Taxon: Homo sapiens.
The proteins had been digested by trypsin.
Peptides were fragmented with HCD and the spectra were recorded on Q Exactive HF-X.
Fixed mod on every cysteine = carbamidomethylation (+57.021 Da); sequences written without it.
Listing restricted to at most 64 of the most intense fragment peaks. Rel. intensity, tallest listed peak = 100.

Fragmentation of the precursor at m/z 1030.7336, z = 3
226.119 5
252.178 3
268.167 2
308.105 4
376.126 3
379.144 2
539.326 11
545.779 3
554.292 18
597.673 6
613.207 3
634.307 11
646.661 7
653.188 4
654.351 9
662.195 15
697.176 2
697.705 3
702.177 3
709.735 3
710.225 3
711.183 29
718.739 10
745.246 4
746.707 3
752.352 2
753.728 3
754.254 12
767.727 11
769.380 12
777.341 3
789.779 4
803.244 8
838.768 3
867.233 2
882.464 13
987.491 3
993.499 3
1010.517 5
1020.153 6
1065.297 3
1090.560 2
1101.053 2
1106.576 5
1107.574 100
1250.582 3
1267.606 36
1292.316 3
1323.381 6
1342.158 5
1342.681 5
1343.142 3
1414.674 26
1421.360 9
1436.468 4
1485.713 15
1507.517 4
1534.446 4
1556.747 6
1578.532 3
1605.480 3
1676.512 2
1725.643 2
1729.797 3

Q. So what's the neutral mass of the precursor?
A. 3089.179 Da, calculated as (m/z − 1.00728) × 3.

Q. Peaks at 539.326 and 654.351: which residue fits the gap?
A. Taking the difference yields 115.025, in agreement with aspartate (D), residue mass 115.027.

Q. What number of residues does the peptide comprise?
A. 26 residues in total.

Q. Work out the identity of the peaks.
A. y2 +AR[+6.0201] (252.178) | y5 +STV (539.326) | y6 +D (654.351) | y7 +D (769.380) | y8 +L (882.464) | y9 +Q (1010.517) | y10 +P (1107.574) | y10++ (554.292) | y11 +C (1267.606) | y11++ (634.307) | y12 +F (1414.674) | y13 +A (1485.713) | y14 +A (1556.747) | b7 (867.233) | b10 +S[+79.9663]EE (1292.316) | b10++ (646.661) | b11 +E (1421.360) | b11++ (711.183) | b12 +L (1534.446) | b12++ (767.727) | b13 +A (1605.480) | b13++ (803.244) | b14 +A (1676.512) | b14++ (838.768) | y7-NH3 (752.352) | y9-NH3 (993.499) | y10-NH3++ (545.779) | y11-NH3 (1250.582) | b9-H3PO4 (1065.297) | b10-H3PO4++ (597.673) | b11-H3PO4 (1323.381) | b11-H3PO4++ (662.195) | b11-H2O++ (702.177) | b12-H3PO4 (1436.468) | b12-H3PO4++ (718.739) | b13-H3PO4 (1507.517) | b13-H3PO4++ (754.254) | b14-H3PO4 (1578.532) | b14-H3PO4++ (789.779) | int. PQ (226.119) | int. FC (308.105) | int. AFC (379.144)

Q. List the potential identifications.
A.
  AM[+15.9949]DNHS[+79.9663]DS[+79.9663]EEELAAFCPQLDDSTVAR[+6.0201] (confidence 0.99)

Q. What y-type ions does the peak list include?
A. y2, y5, y6, y7, y8, y9, y10, y11, y12, y13 and y14.

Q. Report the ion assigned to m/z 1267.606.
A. Peak at m/z 1267.606, assigned y11: the last 11 residues (CPQLDDSTVAR), charge 1+.

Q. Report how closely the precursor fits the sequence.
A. The m/z should be 1030.7328 in theory, so the error is +0.8 ppm.

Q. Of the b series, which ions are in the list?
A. b7, b10, b11, b12, b13 and b14.